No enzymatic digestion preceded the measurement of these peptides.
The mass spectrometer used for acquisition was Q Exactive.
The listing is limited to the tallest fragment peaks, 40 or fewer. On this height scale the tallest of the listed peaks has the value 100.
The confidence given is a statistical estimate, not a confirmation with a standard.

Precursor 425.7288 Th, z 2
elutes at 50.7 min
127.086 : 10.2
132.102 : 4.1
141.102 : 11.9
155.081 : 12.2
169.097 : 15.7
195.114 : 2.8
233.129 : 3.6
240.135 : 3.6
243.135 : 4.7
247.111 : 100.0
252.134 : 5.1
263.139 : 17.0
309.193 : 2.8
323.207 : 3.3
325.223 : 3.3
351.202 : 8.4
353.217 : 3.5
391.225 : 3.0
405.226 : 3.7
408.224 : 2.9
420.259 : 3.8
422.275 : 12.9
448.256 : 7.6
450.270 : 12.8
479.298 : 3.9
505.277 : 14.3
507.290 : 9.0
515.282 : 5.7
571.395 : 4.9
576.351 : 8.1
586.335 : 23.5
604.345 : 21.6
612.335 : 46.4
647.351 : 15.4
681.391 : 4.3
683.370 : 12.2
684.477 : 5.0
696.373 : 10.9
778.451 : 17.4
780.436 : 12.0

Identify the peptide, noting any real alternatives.
#1 GPPPVGVPM: confident

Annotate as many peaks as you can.
247.111 (y2), 696.373 (y7), 155.081 (b2), 252.134 (b3), 448.256 (b5), 505.277 (b6), 604.345 (b7), 586.335 (b7-H2O), 127.086 (a2), 420.259 (a5), 576.351 (a7), 195.114 (internal PP), 351.202 (internal PPVG), 353.217 (internal PVGV), 450.270 (internal PPVGV)

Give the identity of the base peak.
The ion y2 accounts for m/z 247.111: the last 2 residues (PM), charge 1+.

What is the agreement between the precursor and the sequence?
The calculated m/z equals 425.7282; accordingly, the error equals +1.4 ppm.

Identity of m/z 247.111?
The ion y2 gives the peak at m/z 247.111; it corresponds to the last 2 residues (PM), charge 1+.

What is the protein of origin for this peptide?
Cip1-interacting zinc finger protein (CIZ1, Q9ULV3), residues 161 to 169.